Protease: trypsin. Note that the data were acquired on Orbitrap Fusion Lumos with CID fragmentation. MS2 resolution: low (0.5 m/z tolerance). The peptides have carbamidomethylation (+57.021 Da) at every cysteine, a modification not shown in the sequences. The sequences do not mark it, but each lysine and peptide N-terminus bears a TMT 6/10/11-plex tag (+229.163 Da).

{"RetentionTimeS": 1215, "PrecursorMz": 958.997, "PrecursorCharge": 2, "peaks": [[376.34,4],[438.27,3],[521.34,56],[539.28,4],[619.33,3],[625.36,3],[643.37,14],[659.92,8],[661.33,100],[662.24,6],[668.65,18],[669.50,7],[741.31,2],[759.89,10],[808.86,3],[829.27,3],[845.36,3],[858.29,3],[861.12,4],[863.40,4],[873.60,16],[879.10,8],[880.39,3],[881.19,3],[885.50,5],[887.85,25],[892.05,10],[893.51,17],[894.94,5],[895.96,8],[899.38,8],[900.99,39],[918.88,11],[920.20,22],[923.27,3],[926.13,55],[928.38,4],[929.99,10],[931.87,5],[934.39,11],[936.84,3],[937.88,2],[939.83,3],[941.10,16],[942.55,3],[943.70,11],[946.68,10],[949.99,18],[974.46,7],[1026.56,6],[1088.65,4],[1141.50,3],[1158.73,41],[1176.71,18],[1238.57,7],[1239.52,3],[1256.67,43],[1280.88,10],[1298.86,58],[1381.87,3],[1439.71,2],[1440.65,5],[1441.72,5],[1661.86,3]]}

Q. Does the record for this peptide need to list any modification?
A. Yes. On the peptide: phosphorylation on T3.

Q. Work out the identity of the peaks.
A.
376.34	y1
661.33	y4
873.60	y6
1088.65	y8
1298.86	y10
438.27	b2
619.33	b3
943.70	b6
1256.67	b9
1440.65	b11
1280.88	y10-H2O
1381.87	y11-H3PO4
521.34	b3-H3PO4
946.68	b7-H3PO4
1026.56	b7-H2O
1158.73	b9-H3PO4
949.99	precursor-H2O++
662.24	y4 iso1
1441.72	b11 iso1

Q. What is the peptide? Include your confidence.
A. AHT[Phospho]PLNTPDPSTK (confidence 99%)

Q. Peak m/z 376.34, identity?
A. The ion observed at m/z 376.34 is y1. It represents the last residue (K), charge 1+.